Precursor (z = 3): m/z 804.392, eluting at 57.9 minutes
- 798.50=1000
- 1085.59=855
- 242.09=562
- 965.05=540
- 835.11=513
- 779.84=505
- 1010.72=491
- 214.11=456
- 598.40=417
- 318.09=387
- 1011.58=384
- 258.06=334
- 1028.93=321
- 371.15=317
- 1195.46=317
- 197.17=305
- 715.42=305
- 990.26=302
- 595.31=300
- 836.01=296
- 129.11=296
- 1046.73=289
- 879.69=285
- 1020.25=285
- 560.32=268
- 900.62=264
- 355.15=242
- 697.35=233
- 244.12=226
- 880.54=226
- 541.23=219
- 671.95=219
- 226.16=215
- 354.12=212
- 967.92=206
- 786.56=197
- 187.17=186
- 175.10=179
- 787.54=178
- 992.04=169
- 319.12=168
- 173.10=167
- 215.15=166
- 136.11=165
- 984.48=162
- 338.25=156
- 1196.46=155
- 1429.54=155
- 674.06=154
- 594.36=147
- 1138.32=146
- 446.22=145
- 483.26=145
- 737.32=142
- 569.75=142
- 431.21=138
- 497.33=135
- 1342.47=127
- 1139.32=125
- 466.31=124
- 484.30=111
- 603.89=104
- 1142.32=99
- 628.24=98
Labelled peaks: 446.22 is y_4; 560.32 is y_5; 697.35 is y_6; 984.48 is y_9; 541.23 is y_10 2+; 1138.32 is y_11; 569.75 is y_11 2+; 1195.46 is y_12; 598.40 is y_12 2+; 1342.47 is y_13; 671.95 is y_13 2+; 1429.54 is y_14; 715.42 is y_14 2+; 779.84 is y_15 2+; 900.62 is y_17 2+; 965.05 is y_18 2+; 1028.93 is y_19 2+; 1085.59 is y_20 2+; 1142.32 is y_21 2+; 242.09 is b_2; 355.15 is b_3; 483.26 is b_4; 244.12 is y_2-H2O; 338.25 is b_3-NH3; 466.31 is b_4-NH3; 594.36 is b_5-H2O; 595.31 is b_5-NH3; 628.24 is b_11-H2O 2+; 214.11 is a_2; 798.50 is precursor-H2O 3+; 1139.32 is y_11 isotope; 1196.46 is y_12 isotope
Assignment: QLLQELQESFGGPTGEHNSPRS (99%)
Calculated monoisotopic mass: 2410.1513 Da
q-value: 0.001
Specificity: one end was not made by the enzyme
Residues the ladder does not order: L6-Q7, T14-E16, S19-S22

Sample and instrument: Proteins were proteolysed with trypsin. The measurements used Orbitrap Fusion as the mass spectrometer and HCD for fragmentation. Expect fragment mass errors of up to 0.5 m/z.